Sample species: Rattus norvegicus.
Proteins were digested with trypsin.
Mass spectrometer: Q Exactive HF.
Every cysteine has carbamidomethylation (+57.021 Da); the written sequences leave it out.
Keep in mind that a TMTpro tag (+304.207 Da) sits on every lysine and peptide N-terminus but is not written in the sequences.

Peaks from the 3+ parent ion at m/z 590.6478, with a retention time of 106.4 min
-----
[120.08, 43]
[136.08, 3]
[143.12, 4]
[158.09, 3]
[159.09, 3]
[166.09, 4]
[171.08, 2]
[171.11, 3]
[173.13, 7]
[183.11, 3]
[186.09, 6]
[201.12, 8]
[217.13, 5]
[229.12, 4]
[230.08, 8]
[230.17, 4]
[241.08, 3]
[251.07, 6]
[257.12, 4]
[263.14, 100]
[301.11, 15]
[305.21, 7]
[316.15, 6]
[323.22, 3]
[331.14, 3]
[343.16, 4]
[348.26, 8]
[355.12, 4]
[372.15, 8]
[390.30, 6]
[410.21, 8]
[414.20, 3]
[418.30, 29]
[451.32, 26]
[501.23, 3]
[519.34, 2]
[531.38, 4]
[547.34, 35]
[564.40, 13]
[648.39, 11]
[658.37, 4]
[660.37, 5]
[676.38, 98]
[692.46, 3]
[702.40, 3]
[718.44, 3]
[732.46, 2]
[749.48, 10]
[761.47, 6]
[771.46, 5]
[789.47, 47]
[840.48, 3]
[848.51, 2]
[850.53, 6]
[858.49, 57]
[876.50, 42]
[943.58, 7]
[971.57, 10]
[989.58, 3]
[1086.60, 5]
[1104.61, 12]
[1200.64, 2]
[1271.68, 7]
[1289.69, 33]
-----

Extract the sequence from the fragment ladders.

Neutral precursor mass: 1768.922 Da, from m/z 590.6478 at charge 3+.

Stepping through the y ions from the C-terminus, beginning from water plus a proton (19.018):
y1 166.09: +147.07 = F
y2 263.14: +97.05 = P
y3 410.21: +147.07 = F
What is left from the last y ion to MH+: 1359.72 = residues left unassigned

Stepping through the b ions from the N-terminus, beginning from a proton (1.007):
b1 418.30: +417.29 = L/I with the terminal +304.21
b2 547.34: +129.04 = E
b3 676.38: +129.04 = E
b4 789.47: +113.09 = L/I
b5 876.50: +87.03 = S
b6 989.58: +113.08 = L/I
b7 1104.61: +115.03 = D
b9 1289.69: +185.08 = a gap that fits A + N, or G + Q (order open)

Given the precursor mass, the b ion at 1289.69 and the y ion at 410.21 break bonds that are 71.04 apart: A

These steps get as far as LEELSLD<185.08>AFPF, leaving the gaps open. L = Leu or Ile.

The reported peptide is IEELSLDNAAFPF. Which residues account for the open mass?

- NA: calculated 185.080, observed 185.08
Peptide mass: 1768.921 Da (calculated).

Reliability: 99%
Fragment assignments:
mz,ion
166.09,y1
263.14,y2
410.21,y3
418.30,b1
547.34,b2
676.38,b3
789.47,b4
876.50,b5
989.58,b6
1104.61,b7
1289.69,b9
658.37,b3-H2O
771.46,b4-H2O
858.49,b5-H2O
971.57,b6-H2O
1086.60,b7-H2O
1200.64,b8-H2O
1271.68,b9-H2O
390.30,a1
519.34,a2
648.39,a3
761.47,a4
848.51,a5
158.09,internal-NA-CO
173.13,internal-LS-CO
183.11,internal-LS-H2O
186.09,internal-NA
201.12,internal-LS
229.12,internal-LD
230.08,internal-DN
257.12,internal-NAA
301.11,internal-DNA
316.15,internal-SLD
343.16,internal-LDN
372.15,internal-DNAA
414.20,internal-LDNA
120.08,immonium F
305.21,intact tag